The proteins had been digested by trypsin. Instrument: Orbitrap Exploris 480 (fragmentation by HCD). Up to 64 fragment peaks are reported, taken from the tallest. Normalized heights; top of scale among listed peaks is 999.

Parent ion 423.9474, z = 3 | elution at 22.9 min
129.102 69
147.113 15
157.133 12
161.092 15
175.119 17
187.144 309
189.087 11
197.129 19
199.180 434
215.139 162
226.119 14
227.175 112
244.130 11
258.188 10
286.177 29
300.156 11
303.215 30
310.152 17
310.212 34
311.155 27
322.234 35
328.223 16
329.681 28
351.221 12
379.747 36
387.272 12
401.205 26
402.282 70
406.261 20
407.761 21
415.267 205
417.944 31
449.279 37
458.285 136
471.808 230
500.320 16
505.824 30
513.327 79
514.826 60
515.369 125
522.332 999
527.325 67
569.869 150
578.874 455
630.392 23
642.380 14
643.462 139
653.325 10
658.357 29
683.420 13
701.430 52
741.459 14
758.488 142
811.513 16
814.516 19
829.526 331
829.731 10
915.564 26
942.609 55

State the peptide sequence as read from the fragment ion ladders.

Taking the precursor at m/z 423.9474 with its charge of 3+, we get a neutral mass of 1268.820 Da.

In the y series, reading runs from the C-terminus and begins at water plus a proton (19.018):
y1 147.113: +128.095 = K
y2 303.215: +156.102 = R
y3 402.282: +99.067 = V
y4 515.369: +113.087 = L/I
y5 643.462: +128.093 = K
y6 758.488: +115.026 = D
y7 829.526: +71.038 = A
y8 942.609: +113.083 = L/I
From the final y ion to the whole peptide (MH+): 327.22 = a gap, left open

The b ions, taken from the N-terminus, build up from a proton (1.007):
b2 227.175: +226.168 = a mass that would fit L/I + L/I
b3 328.223: +101.048 = T

These singly charged ions give only part of the sequence: [226.168 Da]TLADKLVRK. L = Leu or Ile.

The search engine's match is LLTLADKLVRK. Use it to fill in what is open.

LL accounts for the 226.168 gap (calc. 226.168).
The whole peptide comes to 1268.818 Da, against 1268.820 measured.

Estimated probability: 99%
What each peak is: 147.11 y1, 303.22 y2, 402.28 y3, 515.37 y4, 258.19 y4^2, 643.46 y5, 322.23 y5^2, 758.49 y6, 379.75 y6^2, 829.53 y7, 415.27 y7^2, 942.61 y8, 471.81 y8^2, 522.33 y9^2, 578.87 y10^2, 227.18 b2, 328.22 b3, 129.10 y1-H2O, 741.46 y6-NH3, 811.51 y7-H2O, 406.26 y7-H2O^2, 513.33 y9-H2O^2, 569.87 y10-H2O^2, 310.21 b3-H2O, 199.18 a2, 417.94 parent-H2O^3, 187.14 int LT-CO, 197.13 int LT-H2O, 215.14 int LT, 244.13 int DK, 286.18 int TLA, 300.16 int LAD, 401.21 int TLAD